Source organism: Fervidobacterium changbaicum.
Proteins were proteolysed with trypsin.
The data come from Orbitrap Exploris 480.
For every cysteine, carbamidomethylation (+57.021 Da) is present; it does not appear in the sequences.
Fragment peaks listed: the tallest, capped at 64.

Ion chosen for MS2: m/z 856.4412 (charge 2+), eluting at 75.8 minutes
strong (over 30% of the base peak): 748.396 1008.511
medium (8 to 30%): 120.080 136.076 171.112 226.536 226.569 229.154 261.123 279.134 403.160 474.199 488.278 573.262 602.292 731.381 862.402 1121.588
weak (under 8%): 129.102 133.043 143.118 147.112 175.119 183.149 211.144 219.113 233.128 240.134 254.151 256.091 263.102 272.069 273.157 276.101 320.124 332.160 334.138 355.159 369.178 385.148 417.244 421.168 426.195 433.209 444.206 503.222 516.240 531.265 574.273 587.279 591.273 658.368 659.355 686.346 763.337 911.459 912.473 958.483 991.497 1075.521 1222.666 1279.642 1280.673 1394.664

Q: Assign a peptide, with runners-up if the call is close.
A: VAFDGTIPYPYAGNVK - 99%

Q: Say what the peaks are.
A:
imm(F)	120.080
y1-H2O	129.102
imm(Y)	136.076
a2	143.118
y1	147.112
b2	171.112
int. IP-CO	183.149
int. IP	211.144
int. AF	219.113
y2-NH3	229.154
int. PY-CO	233.128
int. PY	261.123
int. FD	263.102
int. FDG	320.124
int. PYA	332.160
int. AFD	334.138
y4	417.244
int. FDGT	421.168
b4	433.209
y5	488.278
int. PYAGN	503.222
b6-H2O	573.262
b6	591.273
int. PYAGNV	602.292
b7-H2O	686.346
y7	748.396
y8	911.459
y9	1008.511
y10	1121.588

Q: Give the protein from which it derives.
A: Polysaccharide export protein (CBS1_08485, A0ABX5QT95), residues 44 to 59.

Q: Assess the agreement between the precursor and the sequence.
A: With a calculated m/z of 856.4381, the error comes to +3.6 ppm.

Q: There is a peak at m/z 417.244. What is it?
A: m/z 417.244 is assigned as y4, that is, the last 4 residues (GNVK), charge 1+.

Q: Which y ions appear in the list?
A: y1, y4, y5, y7, y8, y9 and y10.